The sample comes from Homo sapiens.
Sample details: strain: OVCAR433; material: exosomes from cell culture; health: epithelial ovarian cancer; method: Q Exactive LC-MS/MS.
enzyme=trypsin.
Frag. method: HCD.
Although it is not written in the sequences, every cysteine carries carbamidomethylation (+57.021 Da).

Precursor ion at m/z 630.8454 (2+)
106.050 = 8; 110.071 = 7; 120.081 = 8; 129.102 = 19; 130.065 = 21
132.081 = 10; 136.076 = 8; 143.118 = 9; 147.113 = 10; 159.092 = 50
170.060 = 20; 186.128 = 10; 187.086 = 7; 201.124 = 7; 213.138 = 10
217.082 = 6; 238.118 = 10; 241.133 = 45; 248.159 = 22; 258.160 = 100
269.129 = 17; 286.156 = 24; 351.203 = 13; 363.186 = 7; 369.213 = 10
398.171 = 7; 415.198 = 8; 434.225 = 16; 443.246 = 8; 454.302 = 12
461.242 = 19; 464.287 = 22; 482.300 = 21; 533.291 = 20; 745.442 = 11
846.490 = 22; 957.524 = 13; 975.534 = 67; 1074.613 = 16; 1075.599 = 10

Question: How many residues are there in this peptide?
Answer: Number of residues: 11.

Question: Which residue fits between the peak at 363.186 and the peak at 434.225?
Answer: Gap: 71.039 | Match: alanine (A) | Residue mass: 71.037

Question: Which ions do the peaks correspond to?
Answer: 129.102 = y1-18; 147.113 = y1; 159.092 = imm(W); 217.082 = DT internal; 248.159 = y2; 258.160 = a2; 286.156 = b2; 363.186 = y3; 415.198 = b3; 434.225 = y4; 443.246 = VETL internal; 533.291 = y5; 745.442 = y7; 846.490 = y8; 957.524 = y9-18; 975.534 = y9; 1074.613 = y10

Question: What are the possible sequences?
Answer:
1) WVETLVVADTK, high

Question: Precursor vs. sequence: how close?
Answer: The mass error is +0.1 ppm, as the calculated m/z is 630.8454.

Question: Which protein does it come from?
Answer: A disintegrin and metalloproteinase with thrombospondin motifs 12 (ADAMTS12, P58397), residues 247 to 257.

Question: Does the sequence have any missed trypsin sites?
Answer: The peptide contains none.